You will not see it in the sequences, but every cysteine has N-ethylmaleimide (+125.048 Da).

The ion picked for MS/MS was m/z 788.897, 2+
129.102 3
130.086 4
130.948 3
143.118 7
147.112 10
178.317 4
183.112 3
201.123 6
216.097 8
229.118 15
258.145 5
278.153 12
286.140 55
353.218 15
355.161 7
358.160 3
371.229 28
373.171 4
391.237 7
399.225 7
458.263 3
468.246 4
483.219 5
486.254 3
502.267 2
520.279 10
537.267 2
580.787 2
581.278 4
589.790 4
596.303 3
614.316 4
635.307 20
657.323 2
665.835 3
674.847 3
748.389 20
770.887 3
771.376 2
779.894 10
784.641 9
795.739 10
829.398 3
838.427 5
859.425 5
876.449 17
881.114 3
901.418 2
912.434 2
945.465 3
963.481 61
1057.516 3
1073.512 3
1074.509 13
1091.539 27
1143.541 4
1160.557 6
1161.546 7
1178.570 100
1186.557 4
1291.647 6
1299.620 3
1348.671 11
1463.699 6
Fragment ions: 1178.570 -> y10, 963.481 -> y8, 286.140 -> b3, 371.229 -> a4, 1091.539 -> y9, 748.389 -> y6, 635.307 -> y5, 876.449 -> y7, 229.118 -> b2, 1074.509 -> y9-NH3, 278.153 -> y2, 1348.671 -> y12, 147.112 -> y1, 520.279 -> y4, 779.894 -> p-H2O^2+, 216.097 -> internal SQ, 1161.546 -> y10-NH3, 399.225 -> b4, 391.237 -> y3, 201.123 -> a2, 1291.647 -> y11, 1160.557 -> y10-H2O, 1463.699 -> y13, 258.145 -> a3, 859.425 -> y7-NH3, 581.278 -> y10-NH3^2+, 589.790 -> y10^2+, 373.171 -> internal DGLS, 130.086 -> y1-NH3, 468.246 -> b5-H2O, 1186.557 -> b11, 614.316 -> b6, 829.398 -> b8, 665.835 -> y12-H2O^2+, 674.847 -> y12^2+, 486.254 -> b5, 129.102 -> y1-H2O, 1057.516 -> b10, 358.160 -> internal IDE, 945.465 -> y8-H2O, 596.303 -> b6-H2O, 458.263 -> a5, 537.267 -> y9-H2O^2+, 580.787 -> y10-H2O^2+, 502.267 -> y4-H2O
Candidate sequences: {"LDGLSQSQIDELMK": 0.99}
Modified residues: none
Monoisotopic mass: 1575.7814 Da
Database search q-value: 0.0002
Residues the ladder does not order: none

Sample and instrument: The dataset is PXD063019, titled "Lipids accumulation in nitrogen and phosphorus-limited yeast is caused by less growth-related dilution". Species in the dataset: Yarrowia lipolytica and Rhodotorula toruloides. Sample details: strain: IFO0880; material: cells; method: label-free data-dependent acquisition, Orbitrap Fusion Lumos. Digested with trypsin. Fragmentation: HCD.